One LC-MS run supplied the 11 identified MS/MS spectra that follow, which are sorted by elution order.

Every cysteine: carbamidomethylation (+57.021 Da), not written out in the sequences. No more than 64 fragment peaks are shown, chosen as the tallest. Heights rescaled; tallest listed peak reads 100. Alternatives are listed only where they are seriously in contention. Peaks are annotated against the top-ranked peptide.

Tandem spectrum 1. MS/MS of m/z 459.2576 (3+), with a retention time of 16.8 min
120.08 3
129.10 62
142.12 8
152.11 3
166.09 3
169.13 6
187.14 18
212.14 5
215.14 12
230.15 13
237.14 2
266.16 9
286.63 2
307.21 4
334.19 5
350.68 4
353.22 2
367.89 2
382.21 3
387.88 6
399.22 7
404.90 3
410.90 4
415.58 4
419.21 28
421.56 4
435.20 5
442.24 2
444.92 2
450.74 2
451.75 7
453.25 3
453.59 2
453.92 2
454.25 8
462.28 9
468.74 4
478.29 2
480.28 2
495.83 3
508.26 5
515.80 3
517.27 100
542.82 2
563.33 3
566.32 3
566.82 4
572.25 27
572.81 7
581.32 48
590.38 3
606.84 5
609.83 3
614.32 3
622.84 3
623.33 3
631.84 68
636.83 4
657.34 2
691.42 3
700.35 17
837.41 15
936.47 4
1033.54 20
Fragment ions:
y8(2+)	517.27
y10(2+)	631.84
y9(2+)	581.32
y6(2+)	419.21
y4	572.25
y8	1033.54
a2	187.14
y5	700.35
y6	837.41
int TK	230.15
b2	215.14
b8-H2O(2+)	462.28
int HK	266.16
y9-NH3(2+)	572.81
y9(3+)	387.88
y3	435.20
y8-H2O(2+)	508.26
int PVH	334.19
int TK-H2O	212.14
y7(2+)	468.74
y10(3+)	421.56
y7	936.47
y5(2+)	350.68
y10-NH3(2+)	623.33
y10-H2O(2+)	622.84
parent-H2O(3+)	453.25
y4(2+)	286.63
int VH	237.14
Proposed peptide: ITKPVHKHREM (99%)
Modifications: none; Elemental formula: C60H102N20O15S; Source protein: Large ribosomal subunit protein eL15 (RPL15, P61313)

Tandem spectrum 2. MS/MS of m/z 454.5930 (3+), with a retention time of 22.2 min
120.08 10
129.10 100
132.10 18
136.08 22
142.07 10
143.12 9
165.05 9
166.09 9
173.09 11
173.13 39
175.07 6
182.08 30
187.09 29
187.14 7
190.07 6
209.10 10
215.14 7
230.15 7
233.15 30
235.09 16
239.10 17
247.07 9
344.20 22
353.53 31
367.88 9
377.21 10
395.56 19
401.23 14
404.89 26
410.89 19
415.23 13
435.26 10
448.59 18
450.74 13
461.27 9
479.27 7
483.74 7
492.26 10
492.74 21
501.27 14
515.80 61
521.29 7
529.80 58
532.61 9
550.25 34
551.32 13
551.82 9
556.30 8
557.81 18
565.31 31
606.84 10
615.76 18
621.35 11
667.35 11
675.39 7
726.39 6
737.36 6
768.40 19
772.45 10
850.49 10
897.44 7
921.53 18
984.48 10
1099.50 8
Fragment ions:
b9(2+)	529.80
b10(2+)	565.31
y2	233.15
y1	132.10
parent-H2O(3+)	448.59
y10-H2O(2+)	557.81
b8	921.53
y9-H2O(2+)	501.27
b7	850.49
b8(2+)	461.27
b10-H2O(2+)	556.30
b2	230.15
y2-H2O	215.14
Proposed peptide: TKIRHVDAHATL (99%)
Modifications: none; Elemental formula: C59H100N20O17

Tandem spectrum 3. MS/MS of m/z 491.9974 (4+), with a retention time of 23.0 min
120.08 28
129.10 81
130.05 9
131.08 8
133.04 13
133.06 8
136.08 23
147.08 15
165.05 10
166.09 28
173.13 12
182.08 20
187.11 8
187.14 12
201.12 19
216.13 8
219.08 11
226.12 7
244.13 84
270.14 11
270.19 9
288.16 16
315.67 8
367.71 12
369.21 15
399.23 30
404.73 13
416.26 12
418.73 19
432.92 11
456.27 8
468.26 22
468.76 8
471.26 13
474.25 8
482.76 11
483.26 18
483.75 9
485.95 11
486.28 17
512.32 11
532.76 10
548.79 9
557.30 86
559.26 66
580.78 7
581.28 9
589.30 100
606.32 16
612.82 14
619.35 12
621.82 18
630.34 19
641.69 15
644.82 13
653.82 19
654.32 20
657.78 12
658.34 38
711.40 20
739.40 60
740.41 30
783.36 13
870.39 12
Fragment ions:
y9(2+)	589.30
y9-CH4SO(2+)	557.30
b4	559.26
b5	658.34
b3	399.23
y10(2+) iso1	654.32
a5	630.34
y10(2+)	653.82
y10-CH4SO(2+)	621.82
y10-H2O(2+)	644.82
imm(C(cam))	133.04
y7(2+)	483.75
b2	270.19
y9-NH3(2+) iso1	581.28
y9-NH3(2+)	580.78
Proposed peptide: RLECVEPNCRSKRM[+15.9949]L at M+1 (90%)
Modifications: oxidation on M14; Elemental formula: C78H138N28O25S3

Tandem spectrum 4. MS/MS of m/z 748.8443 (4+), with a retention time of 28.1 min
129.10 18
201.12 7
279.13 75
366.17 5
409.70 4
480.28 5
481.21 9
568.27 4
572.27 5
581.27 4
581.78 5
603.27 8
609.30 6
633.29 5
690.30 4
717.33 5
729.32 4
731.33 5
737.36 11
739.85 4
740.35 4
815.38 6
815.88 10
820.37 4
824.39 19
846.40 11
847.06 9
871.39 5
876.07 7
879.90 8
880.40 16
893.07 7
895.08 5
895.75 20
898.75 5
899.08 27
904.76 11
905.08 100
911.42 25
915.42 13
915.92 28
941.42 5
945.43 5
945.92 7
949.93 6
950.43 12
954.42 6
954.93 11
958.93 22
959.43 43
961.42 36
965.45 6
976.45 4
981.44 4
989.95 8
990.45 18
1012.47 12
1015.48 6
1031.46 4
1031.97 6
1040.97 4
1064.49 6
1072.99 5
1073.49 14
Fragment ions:
y2	279.13
y18(2+) iso1	959.43
b10	961.42
y17(2+) iso1	915.92
y8	911.42
y18(2+)	958.93
y7	824.39
b20(2+) iso1	990.45
y16(2+) iso1	880.40
y20(2+) iso1	1073.49
y17(2+)	915.42
y18-NH3(2+)	950.43
y9	1012.47
b9	846.40
y6	737.36
y15(2+) iso1	815.88
b10(2+)	481.21
y16(2+)	879.90
b20(2+)	989.95
b6	603.27
b19-NH3(2+)	945.92
int LS	201.12
y19(2+)	1015.48
y15(2+)	815.38
b19(2+)	954.42
b21-NH3(2+)	1031.97
y5	609.30
y18-H2O(2+)	949.93
y20(2+)	1072.99
b19-H2O(2+)	945.43
y3	366.17
y16-NH3(2+)	871.39
b12-H2O(2+)	572.27
b12(2+) iso1	581.78
b8-H2O	729.32
b12(2+)	581.27
b7	690.30
b21-H2O(2+)	1031.46
b20-NH3(2+)	981.44
Proposed peptide: KSSQGDSGVDLSAESRESSATSSQRSSPY at M+2 (99%)
Modifications: none; Elemental formula: C118H192N38O53; Source protein: Protein PRRC2B (PRRC2B, Q5JSZ5)

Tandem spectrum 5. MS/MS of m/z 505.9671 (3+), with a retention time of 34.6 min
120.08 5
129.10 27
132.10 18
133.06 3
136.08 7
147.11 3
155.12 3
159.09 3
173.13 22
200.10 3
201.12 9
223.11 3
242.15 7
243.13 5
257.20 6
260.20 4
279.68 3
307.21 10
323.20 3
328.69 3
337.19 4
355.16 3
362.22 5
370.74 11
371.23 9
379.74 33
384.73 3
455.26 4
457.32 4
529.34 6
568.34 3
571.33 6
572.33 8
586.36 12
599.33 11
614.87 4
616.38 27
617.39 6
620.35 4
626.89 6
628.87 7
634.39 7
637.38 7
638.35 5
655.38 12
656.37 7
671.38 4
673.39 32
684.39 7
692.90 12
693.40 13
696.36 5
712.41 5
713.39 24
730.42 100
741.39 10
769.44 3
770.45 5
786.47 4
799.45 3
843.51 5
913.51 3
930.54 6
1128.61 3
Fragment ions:
y6	730.42
b6	673.39
y5	616.38
b2(2+)	129.10
y6-NH3	713.39
int SL-CO	173.13
y1	132.10
b12(2+) iso1	693.40
b6-H2O	655.38
b5	586.36
b12(2+)	692.90
int SL	201.12
b10(2+)	572.33
b6-NH3	656.37
b11(2+)	628.87
y2-H2O	242.15
b12-NH3(2+)	684.39
b2	257.20
y8	930.54
y4	529.34
y2-NH3	243.13
y7	843.51
y6-H2O	712.41
b7	786.47
b6(2+)	337.19
b6-NH3(2+)	328.69
y8-NH3	913.51
b7-H2O(2+)	384.73
b7-NH3	769.44
b5-H2O	568.34
Proposed peptide: KKSLESINSRLQL (99%)
Modifications: none; Elemental formula: C65H118N20O21; Source protein: Large ribosomal subunit protein eL30 (RPL30, P62888)

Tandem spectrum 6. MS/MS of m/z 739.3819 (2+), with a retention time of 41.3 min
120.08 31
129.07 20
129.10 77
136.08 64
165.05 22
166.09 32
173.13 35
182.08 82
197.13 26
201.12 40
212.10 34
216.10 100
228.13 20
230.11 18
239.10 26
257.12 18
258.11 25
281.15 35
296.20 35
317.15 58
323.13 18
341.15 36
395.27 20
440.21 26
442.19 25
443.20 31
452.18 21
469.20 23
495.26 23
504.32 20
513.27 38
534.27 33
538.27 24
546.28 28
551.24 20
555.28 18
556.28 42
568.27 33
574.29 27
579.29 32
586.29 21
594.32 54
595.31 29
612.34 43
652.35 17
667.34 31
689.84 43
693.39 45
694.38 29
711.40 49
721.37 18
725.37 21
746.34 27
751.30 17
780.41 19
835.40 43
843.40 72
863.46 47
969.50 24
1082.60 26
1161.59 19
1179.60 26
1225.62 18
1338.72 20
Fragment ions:
b2	216.10
y1	182.08
imm(Y)	136.08
b3	317.15
b6-H2O	594.32
b7	711.40
b7-H2O	693.39
b6	612.34
b5	513.27
int PVV	296.20
y2	281.15
int GAT-H2O	212.10
b6-NH3	595.31
b7-NH3	694.38
b12-H2O	1179.60
int EGA	258.11
b5-H2O	495.26
int PVVV	395.27
int GAT	230.11
Proposed peptide: TNTPVVVQEGATVY (99%)
Modifications: none; Elemental formula: C65H104N16O23; Source protein: Pyrroline-5-carboxylate reductase 2 (PYCR2, Q96C36)

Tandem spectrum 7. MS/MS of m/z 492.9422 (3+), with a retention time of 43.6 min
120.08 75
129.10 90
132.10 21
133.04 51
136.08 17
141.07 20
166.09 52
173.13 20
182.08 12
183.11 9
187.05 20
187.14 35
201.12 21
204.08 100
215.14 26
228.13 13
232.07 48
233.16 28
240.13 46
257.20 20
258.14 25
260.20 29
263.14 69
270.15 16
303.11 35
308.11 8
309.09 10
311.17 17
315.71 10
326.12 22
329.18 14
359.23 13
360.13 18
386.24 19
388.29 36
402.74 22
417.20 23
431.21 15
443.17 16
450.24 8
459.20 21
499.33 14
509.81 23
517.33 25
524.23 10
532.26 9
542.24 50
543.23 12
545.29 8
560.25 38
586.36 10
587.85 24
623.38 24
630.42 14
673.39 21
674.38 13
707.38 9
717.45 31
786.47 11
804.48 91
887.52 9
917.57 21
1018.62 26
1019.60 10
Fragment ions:
a2	204.08
y7	804.48
a1	133.04
b6-H2O	542.24
b2	232.07
int EK-H2O	240.13
b6	560.25
y3	388.29
b3	303.11
int TI-CO	187.14
y6	717.45
y2	260.20
int TI	215.14
y9	1018.62
int EK	258.14
y4	517.33
y11(2+)	587.85
y12(2+)	623.38
int SSIE	417.20
y9(2+)	509.81
y7(2+)	402.74
y1	132.10
b5	459.20
y8	917.57
int VT	201.12
int KK	257.20
int VT-CO	173.13
int EKK	386.24
b4	360.13
a5	431.21
y4-H2O	499.33
int AGVT	329.18
y5	630.42
y6(2+)	359.23
int AGV	228.13
y7-H2O	786.47
y5(2+)	315.71
a6	532.26
int VT-H2O	183.11
Proposed peptide: CAAGVTISSIEKKL (99%)
Modifications: only the fixed ones; Elemental formula: C63H113N17O21S; Source protein: Pyrroline-5-carboxylate reductase 1, mitochondrial (PYCR1, P32322)

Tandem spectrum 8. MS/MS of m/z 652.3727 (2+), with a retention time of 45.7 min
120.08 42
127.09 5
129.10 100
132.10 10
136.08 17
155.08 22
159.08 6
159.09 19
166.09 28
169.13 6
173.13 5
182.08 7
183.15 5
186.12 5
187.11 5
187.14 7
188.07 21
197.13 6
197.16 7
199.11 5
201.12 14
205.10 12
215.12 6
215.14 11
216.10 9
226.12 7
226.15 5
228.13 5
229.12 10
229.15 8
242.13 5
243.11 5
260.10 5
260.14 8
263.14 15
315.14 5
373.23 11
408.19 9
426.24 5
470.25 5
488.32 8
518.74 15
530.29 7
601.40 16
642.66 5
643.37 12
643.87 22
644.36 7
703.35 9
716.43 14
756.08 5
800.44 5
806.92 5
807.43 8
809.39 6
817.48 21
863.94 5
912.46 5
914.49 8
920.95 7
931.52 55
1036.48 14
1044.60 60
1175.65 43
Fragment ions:
y9	1044.60
y8	931.52
y10	1175.65
parent-NH3(2+)	643.87
y7	817.48
y5	601.40
y6	716.43
parent-H2O(2+)	643.37
b3	373.23
y1	132.10
b6	703.35
b2	260.14
y4	488.32
y8-NH3	914.49
b9(2+)	530.29
b4-NH3	470.25
b2-H2O	242.13
b2-NH3	243.11
Proposed peptide: KMINTDLSRIL (99%)
Modifications: none; Elemental formula: C56H102N16O17S; Source protein: Large ribosomal subunit protein uL4 (RPL4, P36578)

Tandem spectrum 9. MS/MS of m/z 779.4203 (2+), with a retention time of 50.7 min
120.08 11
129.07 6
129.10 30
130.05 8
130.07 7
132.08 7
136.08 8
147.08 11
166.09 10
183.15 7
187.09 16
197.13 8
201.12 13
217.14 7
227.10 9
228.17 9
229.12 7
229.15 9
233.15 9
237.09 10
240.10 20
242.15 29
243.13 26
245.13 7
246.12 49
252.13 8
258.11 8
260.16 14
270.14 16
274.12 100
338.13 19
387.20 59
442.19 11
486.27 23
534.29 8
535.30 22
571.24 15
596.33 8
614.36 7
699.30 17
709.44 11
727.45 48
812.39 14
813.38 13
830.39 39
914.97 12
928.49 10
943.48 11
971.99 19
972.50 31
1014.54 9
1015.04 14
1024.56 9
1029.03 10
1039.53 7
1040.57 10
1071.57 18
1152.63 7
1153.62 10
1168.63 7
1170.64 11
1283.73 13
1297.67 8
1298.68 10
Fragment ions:
b2	274.12
b3	387.20
a2	246.12
b6	727.45
y7	830.39
y2-H2O	242.15
y2-NH3	243.13
b4	486.27
int EQ-H2O	240.10
y9	1071.57
int PSEQEQ	699.30
int PSEQE	571.24
y2	260.16
y11	1283.73
y8	943.48
int PSEQ	442.19
y10	1170.64
b6-H2O	709.44
b9	1040.57
b11 iso1	1298.68
y10-H2O iso1	1153.62
int VK	228.17
b11	1297.67
int EQ	258.11
y10-H2O	1152.63
b10	1168.63
b5	614.36
Proposed peptide: SWLVKIPSEQEQL at M+1 (99%)
Modifications: none; Elemental formula: C71H113N17O22; Source protein: Regulator of nonsense transcripts 1 (UPF1, Q92900)

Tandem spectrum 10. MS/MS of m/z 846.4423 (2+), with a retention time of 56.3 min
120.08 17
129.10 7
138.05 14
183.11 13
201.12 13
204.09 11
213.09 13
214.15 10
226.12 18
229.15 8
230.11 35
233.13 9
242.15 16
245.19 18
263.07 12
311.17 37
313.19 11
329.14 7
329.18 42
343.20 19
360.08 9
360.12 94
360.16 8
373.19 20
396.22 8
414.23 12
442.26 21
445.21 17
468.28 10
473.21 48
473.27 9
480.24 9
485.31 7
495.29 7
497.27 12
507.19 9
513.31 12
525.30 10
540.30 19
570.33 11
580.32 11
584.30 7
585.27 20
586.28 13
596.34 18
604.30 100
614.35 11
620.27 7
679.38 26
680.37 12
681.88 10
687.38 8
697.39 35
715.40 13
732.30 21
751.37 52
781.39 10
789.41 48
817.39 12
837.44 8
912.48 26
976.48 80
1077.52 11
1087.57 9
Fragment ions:
y5	604.30
int PDM[+15.9949]	360.12
y8	976.48
y6	751.37
int PDM[+15.9949]I	473.21
b3	329.18
b3-H2O	311.17
int TQ	230.11
b7-H2O	697.39
y8-CH4SO	912.48
int PQFPDM[+15.9949]	732.30
b4	442.26
int PQFPD	585.27
int PQF	373.19
y5-CH4SO	540.30
int TQI	343.20
y2	245.19
int PQ	226.12
b6-H2O	596.34
imm(F)	120.08
int QI	242.15
int PD	213.09
b2	201.12
b7	715.40
b2-H2O	183.11
y5-H2O	586.28
b5	513.31
int DM[+15.9949]	263.07
int TQIA	414.23
int QIA	313.19
y9	1077.52
b6	614.35
int QI-CO	214.15
int FPDM[+15.9949]	507.19
b10	1087.57
parent-NH3(2+)	837.44
y6-CH4SO	687.38
b5-H2O	495.29
a5	485.31
Proposed peptide: VTQIATTPQFPDM[+15.9949]IL at M+1 (99%)
Modifications: oxidation on M13; Elemental formula: C76H123N17O24S; Source protein: Small ribosomal subunit protein RACK1 (RACK1, P63244)

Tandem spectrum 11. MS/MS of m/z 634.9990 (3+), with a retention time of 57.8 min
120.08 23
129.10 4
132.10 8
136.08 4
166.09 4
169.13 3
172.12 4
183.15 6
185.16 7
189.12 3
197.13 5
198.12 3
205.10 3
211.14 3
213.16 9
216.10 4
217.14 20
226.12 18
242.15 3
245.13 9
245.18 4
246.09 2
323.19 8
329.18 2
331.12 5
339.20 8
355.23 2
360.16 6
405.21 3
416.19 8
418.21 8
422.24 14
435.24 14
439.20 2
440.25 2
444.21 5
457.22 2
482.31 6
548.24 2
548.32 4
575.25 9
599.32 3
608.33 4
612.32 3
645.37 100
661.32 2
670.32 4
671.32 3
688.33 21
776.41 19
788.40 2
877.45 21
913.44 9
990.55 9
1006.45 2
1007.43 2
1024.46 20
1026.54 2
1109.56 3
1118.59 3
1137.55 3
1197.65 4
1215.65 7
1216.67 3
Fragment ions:
y5	645.37
b6	688.33
a2	217.14
y6	776.41
int PQ	226.12
y3	435.24
b8	913.44
y8	990.55
b2	245.13
b5	575.25
y3-NH3	418.21
y5(2+)	323.19
int QLP	339.20
y10	1215.65
int LP-CO	183.15
b3	360.16
int LDSQ	444.21
int DSQ	331.12
int SQ	216.10
b6-H2O	670.32
y4	548.32
imm(Y)	136.08
y10(2+)	608.33
y10-H2O	1197.65
int QL	242.15
int LP	211.14
b10-H2O	1109.56
y10-H2O(2+)	599.32
y9	1118.59
int PQ-CO	198.12
b9	1026.54
int PQLT	440.25
int SQL	329.18
Proposed peptide: MLDSQLPQLTMPLPRY (99%)
Modifications: none; Elemental formula: C85H139N21O24S2; Source protein: Protein PRRC2B (PRRC2B, Q5JSZ5)

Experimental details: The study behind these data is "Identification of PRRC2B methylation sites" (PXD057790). In terms of species, the sample is from Homo sapiens. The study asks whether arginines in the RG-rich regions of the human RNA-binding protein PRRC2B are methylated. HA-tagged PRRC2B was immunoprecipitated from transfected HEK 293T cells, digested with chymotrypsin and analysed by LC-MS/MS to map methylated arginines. Recorded for this sample: strain: HEK 293T; extract: chymotrypsin digest. Proteins were subjected to digestion with chymotrypsin. Acquired on Q Exactive with HCD.